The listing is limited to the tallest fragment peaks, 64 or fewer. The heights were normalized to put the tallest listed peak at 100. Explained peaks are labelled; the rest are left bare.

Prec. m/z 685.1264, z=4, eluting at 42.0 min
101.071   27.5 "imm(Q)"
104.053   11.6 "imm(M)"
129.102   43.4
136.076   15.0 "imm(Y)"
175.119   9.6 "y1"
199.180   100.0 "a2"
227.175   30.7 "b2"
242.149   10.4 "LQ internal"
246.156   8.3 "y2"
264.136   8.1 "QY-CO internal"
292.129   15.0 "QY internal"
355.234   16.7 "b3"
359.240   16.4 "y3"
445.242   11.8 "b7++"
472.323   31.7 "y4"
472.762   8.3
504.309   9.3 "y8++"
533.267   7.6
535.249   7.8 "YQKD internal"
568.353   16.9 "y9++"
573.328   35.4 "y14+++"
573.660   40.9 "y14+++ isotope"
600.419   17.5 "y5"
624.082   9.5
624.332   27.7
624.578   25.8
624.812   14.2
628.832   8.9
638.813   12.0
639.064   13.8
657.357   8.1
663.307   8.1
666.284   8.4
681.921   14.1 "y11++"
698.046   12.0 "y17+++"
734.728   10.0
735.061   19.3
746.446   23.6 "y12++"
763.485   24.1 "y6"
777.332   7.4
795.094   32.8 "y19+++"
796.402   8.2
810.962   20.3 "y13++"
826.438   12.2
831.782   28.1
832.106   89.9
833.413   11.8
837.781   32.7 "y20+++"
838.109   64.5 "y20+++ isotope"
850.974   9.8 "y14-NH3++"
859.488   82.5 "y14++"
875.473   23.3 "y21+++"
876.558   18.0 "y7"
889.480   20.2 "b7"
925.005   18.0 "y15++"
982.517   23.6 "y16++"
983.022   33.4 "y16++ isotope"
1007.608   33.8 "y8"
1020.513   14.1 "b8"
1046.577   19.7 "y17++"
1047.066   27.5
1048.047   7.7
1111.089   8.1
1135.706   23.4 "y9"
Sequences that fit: {"LLQYQKDMPEENIKMLYKLLAR": "high"}
Modified residues: none
Formula: C124H205N31O34S2
Precursor error: +2.1 ppm
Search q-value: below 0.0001
Protein's organism: Akkermansia muciniphila
Precursor neutral mass: 2736.476 Da

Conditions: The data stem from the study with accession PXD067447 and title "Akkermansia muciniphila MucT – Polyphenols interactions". The biological source of the sample is Akkermansia muciniphila ATCC BAA-835. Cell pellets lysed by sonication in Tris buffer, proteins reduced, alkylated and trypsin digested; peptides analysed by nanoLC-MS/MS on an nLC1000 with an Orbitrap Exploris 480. The sample: strain: MucT (ATCC BAA-835); material: cells; medium: basal medium; treatment: vehicle control; time: 12 h. Protein digestion was performed with trypsin. For these measurements the instrument was Orbitrap Exploris 480 and fragmentation was done by HCD.